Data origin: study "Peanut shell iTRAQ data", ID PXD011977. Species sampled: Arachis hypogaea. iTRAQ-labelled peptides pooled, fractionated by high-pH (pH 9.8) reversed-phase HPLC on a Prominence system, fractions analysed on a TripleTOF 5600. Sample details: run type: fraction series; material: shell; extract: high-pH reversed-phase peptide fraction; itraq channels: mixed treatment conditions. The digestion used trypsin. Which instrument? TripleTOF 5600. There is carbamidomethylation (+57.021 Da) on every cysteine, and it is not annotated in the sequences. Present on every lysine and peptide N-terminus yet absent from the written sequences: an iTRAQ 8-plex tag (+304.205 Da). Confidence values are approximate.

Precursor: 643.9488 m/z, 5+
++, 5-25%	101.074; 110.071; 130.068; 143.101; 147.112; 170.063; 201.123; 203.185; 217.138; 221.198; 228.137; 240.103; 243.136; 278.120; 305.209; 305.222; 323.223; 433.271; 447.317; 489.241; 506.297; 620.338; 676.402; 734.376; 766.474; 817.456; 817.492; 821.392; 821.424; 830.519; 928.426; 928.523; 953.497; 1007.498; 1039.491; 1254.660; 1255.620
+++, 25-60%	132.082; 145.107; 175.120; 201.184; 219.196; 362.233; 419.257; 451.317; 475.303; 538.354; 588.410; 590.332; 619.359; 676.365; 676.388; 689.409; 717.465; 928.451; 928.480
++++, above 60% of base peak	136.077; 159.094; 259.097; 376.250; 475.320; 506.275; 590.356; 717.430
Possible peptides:
* GIDVQQVSLVINYDLPTQPENYLHR 90%
Elemental formula: C137[13C]7H227N38[15N]O44; Mass error: +4.6 ppm; Share of listed intensity explained: 24%; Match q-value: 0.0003; Measured neutral mass: 3214.708 Da; Order not fixed by the main ion series: Q6-Q18, P19-H24
Ion assignments:
175.120  y1
928.451  y7
362.233  b1
475.320  b2
590.356  b3
689.409  b4
817.456  b5
1039.491  y8-17
1255.620  y21-17(2+)
447.317  a2
110.071  immonium H
136.077  immonium Y
305.209  intact tag